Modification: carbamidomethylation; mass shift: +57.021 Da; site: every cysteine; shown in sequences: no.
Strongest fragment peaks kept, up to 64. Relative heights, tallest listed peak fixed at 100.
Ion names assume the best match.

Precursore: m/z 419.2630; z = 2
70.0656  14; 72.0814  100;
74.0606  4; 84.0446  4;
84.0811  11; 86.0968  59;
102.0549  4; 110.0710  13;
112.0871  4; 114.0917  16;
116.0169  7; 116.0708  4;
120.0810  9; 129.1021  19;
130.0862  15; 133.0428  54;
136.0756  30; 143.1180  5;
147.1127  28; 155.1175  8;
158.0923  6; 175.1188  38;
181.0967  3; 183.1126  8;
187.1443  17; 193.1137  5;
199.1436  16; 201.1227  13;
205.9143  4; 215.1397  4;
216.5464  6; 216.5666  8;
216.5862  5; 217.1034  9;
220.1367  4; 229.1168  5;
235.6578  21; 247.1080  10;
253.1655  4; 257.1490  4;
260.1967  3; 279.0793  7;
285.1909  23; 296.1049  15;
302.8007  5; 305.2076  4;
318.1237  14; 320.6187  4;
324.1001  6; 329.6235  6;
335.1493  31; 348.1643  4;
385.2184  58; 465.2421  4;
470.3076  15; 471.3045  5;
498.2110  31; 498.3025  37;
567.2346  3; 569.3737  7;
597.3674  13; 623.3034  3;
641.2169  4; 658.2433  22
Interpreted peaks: nothing assigned
Putative IDs: unassigned

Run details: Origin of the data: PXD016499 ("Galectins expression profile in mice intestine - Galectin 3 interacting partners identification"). The sample was prepared from Mus musculus. Sample details: strain: C57BL/6; material: jejunum enterocytes. The peptides result from digestion with trypsin. Frag. method: HCD.